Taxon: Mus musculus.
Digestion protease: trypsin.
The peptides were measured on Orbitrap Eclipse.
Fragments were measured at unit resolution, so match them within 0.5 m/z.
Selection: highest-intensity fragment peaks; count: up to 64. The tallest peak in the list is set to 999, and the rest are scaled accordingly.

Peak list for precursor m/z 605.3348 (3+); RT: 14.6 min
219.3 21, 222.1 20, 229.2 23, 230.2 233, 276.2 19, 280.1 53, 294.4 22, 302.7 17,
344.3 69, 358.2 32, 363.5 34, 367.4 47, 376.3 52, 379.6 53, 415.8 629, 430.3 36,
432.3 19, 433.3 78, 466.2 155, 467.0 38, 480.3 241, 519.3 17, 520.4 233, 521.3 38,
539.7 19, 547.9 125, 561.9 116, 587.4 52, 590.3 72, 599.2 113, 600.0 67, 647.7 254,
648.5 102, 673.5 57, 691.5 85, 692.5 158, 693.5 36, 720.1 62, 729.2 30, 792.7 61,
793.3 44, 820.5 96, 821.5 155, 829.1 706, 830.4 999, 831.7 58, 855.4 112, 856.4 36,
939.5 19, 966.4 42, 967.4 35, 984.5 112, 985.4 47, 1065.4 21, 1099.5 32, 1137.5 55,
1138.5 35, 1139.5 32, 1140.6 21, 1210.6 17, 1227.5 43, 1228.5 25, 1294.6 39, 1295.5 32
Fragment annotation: 830.4 b3, 415.8 b3^2, 647.7 b7^2, 480.3 b4^2, 520.4 y3, 692.5 y5, 561.9 b5^2, 599.2 parent-H2O^3, 984.5 y7, 855.4 y6, 691.5 b8^2, 433.3 y2, 590.3 b6^2, 720.1 b9^2, 587.4 b1, 376.3 y1, 985.4 y7 isotope, 1227.5 y9, 966.4 y7-H2O, 1294.6 b7, 521.3 y3 isotope, 856.4 y6 isotope, 693.5 y5 isotope, 1099.5 y8, 1295.5 b7 isotope, 1228.5 y9 isotope, 294.4 b1^2
Peptide call: [TMT6plex]-K[TMT6plex]QDEYGDSGK[TMT6plex], almost certain, 99%
PTMs: a TMT 6/10/11-plex tag on the N-terminus, a TMT 6/10/11-plex tag on K1 and a TMT 6/10/11-plex tag on K10
Elemental formula: C70[13C]12H131N16[15N]3O26
Precursor mass error: -0.0 ppm
Backbone bonds with an ion: 9 of 9
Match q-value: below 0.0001
Source protein: Calcium-activated chloride channel regulator 4A (Clca4a, Q6Q473)
Protein positions: 143-152
Measured neutral mass: 1812.983 Da
Residues the ladder does not order: none